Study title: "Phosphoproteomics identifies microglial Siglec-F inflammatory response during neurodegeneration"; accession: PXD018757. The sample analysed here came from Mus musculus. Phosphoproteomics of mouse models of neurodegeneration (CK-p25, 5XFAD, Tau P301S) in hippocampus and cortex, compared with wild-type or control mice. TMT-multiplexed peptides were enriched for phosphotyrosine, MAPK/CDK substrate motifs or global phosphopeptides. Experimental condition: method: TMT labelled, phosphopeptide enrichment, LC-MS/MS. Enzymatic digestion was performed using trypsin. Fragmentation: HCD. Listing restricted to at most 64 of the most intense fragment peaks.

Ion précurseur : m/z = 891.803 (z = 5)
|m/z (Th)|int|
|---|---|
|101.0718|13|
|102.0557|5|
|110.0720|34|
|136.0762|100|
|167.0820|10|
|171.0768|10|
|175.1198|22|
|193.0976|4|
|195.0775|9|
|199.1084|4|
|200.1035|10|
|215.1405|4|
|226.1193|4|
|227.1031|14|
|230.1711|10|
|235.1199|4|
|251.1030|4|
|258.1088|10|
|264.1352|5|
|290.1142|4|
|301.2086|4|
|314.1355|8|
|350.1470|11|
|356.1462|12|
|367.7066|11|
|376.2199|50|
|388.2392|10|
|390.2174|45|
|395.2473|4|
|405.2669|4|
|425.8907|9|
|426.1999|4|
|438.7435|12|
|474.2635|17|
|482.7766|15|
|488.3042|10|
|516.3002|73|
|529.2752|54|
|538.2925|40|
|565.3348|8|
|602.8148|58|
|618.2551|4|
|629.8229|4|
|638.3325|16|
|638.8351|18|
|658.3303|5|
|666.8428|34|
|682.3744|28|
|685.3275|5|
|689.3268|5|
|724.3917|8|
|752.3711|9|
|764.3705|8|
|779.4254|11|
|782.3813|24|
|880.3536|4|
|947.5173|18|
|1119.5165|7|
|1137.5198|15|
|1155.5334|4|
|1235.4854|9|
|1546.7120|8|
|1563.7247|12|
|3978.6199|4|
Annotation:
101.07 Q immonium
102.06 E immonium
110.07 H immonium
136.08 Y immonium
175.12 y1
199.11 internal-TP
200.10 internal-AQ
215.14 internal-TL
226.12 internal-QP
227.10 internal-PE
230.17 tag ion
235.12 internal-HP
251.10 internal-YS
258.11 internal-QE
301.21 b1
314.14 internal-TPD
350.15 internal-PDH
356.15 internal-PEE
388.24 b2
426.20 internal-PAQE
488.30 a3
516.30 b3
529.28 y4
618.26 y10^2
682.37 b5-H3PO4
685.33 y6-H3PO4
779.43 b6-H3PO4
782.38 y7-H3PO4
880.35 y7
947.52 b8-H3PO4
1137.52 y10-H3PO4
1155.53 b9-H2O
1563.72 y14-H3PO4
Sequence: [+229.1629]-ASQPS[+79.9663]PPAQEAGYSTLAQSYTPDHPSELPEEPSS[+79.9663]PQER (0.70); [+229.1629]-ASQPS[+79.9663]PPAQEAGYSTLAQSYTPDHPSELPEEPS[+79.9663]SPQER (0.15)
The site of the modification is ambiguous.
Organism: Mus musculus